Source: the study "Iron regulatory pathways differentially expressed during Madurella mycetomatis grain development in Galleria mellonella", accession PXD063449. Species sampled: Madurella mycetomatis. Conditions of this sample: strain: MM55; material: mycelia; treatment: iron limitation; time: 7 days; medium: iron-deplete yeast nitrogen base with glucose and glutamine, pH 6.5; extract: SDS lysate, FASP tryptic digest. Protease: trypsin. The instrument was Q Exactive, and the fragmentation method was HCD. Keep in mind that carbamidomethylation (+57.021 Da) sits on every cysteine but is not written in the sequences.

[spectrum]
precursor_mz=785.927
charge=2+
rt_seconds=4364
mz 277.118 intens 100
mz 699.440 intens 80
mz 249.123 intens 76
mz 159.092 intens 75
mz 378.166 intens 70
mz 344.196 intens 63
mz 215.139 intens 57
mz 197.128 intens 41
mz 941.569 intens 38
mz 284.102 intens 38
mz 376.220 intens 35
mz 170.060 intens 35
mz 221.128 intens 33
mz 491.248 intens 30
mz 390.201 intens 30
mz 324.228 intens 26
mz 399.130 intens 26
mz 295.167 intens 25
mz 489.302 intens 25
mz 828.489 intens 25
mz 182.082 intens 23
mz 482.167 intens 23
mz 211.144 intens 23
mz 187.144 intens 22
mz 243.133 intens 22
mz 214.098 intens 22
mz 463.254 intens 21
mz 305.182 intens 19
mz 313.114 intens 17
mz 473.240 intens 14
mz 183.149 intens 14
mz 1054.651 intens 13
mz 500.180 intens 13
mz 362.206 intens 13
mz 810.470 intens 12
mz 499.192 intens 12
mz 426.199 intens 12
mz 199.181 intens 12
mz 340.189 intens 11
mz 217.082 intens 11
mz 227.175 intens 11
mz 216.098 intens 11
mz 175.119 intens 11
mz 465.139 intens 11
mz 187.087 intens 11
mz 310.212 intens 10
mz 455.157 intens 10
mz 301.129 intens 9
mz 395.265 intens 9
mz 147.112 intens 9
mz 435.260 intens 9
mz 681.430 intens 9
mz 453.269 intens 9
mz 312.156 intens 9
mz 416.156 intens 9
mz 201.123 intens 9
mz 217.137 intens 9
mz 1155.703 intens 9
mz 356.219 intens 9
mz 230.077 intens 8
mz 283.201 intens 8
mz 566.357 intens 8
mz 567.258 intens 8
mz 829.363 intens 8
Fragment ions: 147.11 y1 +K, 305.18 y3 +GT, 376.22 y4 +A, 489.30 y5 +L, 699.44 y7 +PL, 828.49 y8 +E, 941.57 y9 +I, 1054.65 y10 +I, 1155.70 y11 +T, 301.13 b2 +WN, 416.16 b3 +D, 681.43 y7-18, 810.47 y8-18, 284.10 b2-17, 399.13 b3-17, 499.19 b4-18, 500.18 b4-17, 324.23 int. PLL, 340.19 int. IEP, 356.22 int. IIE, 395.27 int. PLLA, 453.27 int. IIEP, 159.09 imm(W)
Proposed sequence: WNDTIIEPLLAGTK
Posterior probability: 0.99
Modified residues: none | Elemental formula: C72H115N17O22 | Calculated monoisotopic mass: 1569.8403 Da | Cleavages seen: 10 of 13 | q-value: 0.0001 | Neutral mass: 1569.839 Da